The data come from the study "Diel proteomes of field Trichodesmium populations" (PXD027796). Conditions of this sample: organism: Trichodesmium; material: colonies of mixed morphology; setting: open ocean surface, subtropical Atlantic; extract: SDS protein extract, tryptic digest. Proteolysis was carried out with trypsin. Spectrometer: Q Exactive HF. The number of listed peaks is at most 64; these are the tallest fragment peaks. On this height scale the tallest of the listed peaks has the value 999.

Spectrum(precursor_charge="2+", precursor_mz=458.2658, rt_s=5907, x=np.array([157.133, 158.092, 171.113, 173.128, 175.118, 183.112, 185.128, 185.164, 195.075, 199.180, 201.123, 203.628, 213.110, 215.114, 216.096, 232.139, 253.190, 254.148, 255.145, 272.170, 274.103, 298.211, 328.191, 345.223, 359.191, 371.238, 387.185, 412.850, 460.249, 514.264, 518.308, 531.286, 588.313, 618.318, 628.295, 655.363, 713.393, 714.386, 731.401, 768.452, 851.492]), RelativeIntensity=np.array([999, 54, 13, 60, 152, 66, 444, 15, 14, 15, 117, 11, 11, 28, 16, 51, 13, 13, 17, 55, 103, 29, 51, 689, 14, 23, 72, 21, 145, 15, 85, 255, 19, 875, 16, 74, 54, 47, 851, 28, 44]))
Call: AILSADLGR, very high
Formula: C39H70N12O13; Theoretical neutral mass: 914.5185 Da; Error: -1.6 ppm; Intensity explained: 89%; Cleavages seen: 7 of 8
Interpreted peaks: 175.118 -> y1, 232.139 -> y2, 345.223 -> y3, 460.249 -> y4, 531.286 -> y5, 618.318 -> y6, 731.401 -> y7, 185.128 -> b2, 298.211 -> b3, 158.092 -> y1-NH3, 215.114 -> y2-NH3, 514.264 -> y5-NH3, 713.393 -> y7-H2O, 157.133 -> a2, 171.113 -> internal LG, 173.128 -> internal LS-CO, 183.112 -> internal LS-H2O, 201.123 -> internal LS, 274.103 -> internal SAD, 387.185 -> internal LSAD
Likely also present: LNTQM[Oxidation]IHFVPR [z=3] - 272.170 -> y2, 371.238 -> y3, 518.308 -> y4, 655.363 -> y5, 768.452 -> y6